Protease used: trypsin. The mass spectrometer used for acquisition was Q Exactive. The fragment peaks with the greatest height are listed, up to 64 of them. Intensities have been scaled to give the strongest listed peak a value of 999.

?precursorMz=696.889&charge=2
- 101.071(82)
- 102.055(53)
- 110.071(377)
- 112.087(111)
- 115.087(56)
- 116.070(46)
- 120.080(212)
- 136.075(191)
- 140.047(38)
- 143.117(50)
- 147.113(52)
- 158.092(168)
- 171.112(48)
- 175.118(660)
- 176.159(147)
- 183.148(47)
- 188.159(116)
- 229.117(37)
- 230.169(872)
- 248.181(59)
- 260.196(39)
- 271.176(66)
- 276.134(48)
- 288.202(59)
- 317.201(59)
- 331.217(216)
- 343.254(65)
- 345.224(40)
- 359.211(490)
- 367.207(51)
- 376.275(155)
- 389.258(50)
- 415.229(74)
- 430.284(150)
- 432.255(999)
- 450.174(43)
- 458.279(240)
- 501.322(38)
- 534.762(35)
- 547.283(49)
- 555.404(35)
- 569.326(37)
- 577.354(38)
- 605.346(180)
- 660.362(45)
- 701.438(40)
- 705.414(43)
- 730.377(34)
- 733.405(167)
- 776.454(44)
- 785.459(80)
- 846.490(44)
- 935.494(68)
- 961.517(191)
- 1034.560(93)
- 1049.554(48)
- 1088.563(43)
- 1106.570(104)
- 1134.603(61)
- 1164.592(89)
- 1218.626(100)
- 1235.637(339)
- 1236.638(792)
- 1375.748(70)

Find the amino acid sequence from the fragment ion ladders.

From precursor m/z 696.889 and charge 2+, the neutral mass comes to 1391.763 Da.

The y ladder begins at 19.018 (water plus a proton) and is read from the C-terminus:
y1 175.118: +156.100 = R
y2 288.202: +113.084 = L/I
y3 345.224: +57.022 = G
y4 432.255: +87.031 = S
y5 547.283: +115.028 = D
y6 660.362: +113.079 = L/I
y8 935.494: +275.132 = perhaps F + Q (order unknown)
y9 1034.560: +99.066 = V
From the final y ion to the whole peptide (MH+): 358.21 = E with the terminal +229.16

We read the b series from the N-terminus, starting from a proton (1.007):
b1 359.211: +358.204 = E with the terminal +229.16
b2 458.279: +99.068 = V
b3 605.346: +147.067 = F
b4 733.405: +128.059 = Q
b5 846.490: +113.085 = L/I
b6 961.517: +115.027 = D

The matching peptide is [+229.1629]-EVFQLDSGLR; 1391.761 Da is its calculated mass. The steps do not tell L from I, so the letters chosen there are not shown by the ladders.

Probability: 99%
Fragment assignments:
y4 432.255
intact tag 230.169
y1 175.118
b1 359.211
b2 458.279
a1 331.217
immonium F 120.080
b6 961.517
b3 605.346
y1-NH3 158.092
b4 733.405
a2 430.284
immonium R-NH3 112.087
y9 1034.560
immonium Q 101.071
y4-NH3 415.229
y8 935.494
y2-NH3 271.176
y2 288.202
immonium E 102.055
internal GL-CO 143.117
y5 547.283
internal GL 171.112
internal FQ 276.134
y6 660.362
b5 846.490
a4 705.414
y3 345.224
a3 577.354
internal LD 229.117